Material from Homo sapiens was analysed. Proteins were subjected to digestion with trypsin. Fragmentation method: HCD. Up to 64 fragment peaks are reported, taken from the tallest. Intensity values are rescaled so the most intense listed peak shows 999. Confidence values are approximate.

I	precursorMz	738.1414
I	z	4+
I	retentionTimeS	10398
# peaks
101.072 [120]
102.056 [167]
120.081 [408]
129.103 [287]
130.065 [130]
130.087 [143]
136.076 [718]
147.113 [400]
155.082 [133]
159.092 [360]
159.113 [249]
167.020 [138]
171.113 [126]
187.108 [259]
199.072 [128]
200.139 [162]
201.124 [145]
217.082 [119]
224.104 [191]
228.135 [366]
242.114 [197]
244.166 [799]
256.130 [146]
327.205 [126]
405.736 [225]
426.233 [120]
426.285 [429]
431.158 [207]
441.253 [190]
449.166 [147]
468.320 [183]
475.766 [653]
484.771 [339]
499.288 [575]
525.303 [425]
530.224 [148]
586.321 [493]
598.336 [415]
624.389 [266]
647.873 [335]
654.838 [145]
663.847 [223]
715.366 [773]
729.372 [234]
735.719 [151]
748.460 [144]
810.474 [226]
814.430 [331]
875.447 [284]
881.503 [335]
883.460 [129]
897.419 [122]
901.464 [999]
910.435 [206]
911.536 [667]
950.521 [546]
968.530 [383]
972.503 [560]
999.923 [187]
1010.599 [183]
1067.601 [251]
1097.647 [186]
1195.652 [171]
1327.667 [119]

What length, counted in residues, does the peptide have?
Peptide length = 29 residues.

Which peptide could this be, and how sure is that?
VRAVPTWASVQVVDDPGSLASVESPGTPK
Certainty: 99%

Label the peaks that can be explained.
147.11	y(1)
244.17	y(2)
499.29	y(5)
586.32	y(6)
715.37	y(7)
814.43	y(8)
901.46	y(9)
972.50	y(10)
663.85	y(14)++
426.29	b(4)
624.39	b(6)
810.47	b(7)
405.74	b(7)++
881.50	b(8)
441.25	b(8)++
968.53	b(9)
484.77	b(9)++
1067.60	b(10)
1195.65	b(11)
598.34	b(11)++
647.87	b(12)++
129.10	y(1)-H2O
130.09	y(1)-NH3
327.21	y(3)-H2O
883.46	y(9)-H2O
654.84	y(14)-H2O++
950.52	b(9)-H2O
475.77	b(9)-H2O++
525.30	b(10)-H2O++
155.08	int PG
159.11	int SV-CO
171.11	int AV
187.11	int SV
199.07	int ES-H2O
200.14	int VQ-CO
201.12	int SL
217.08	int ES
224.10	int PGS-H2O
228.14	int VQ
242.11	int PGS
256.13	int PGT
426.23	int PGSLA
101.07	imm Q
102.06	imm E
159.09	imm W

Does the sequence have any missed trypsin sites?
Missed cleavages: 1; C-terminal to R2.

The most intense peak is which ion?
Identity of m/z 901.464: y(9) - the last 9 residues (SVESPGTPK), charge 1+.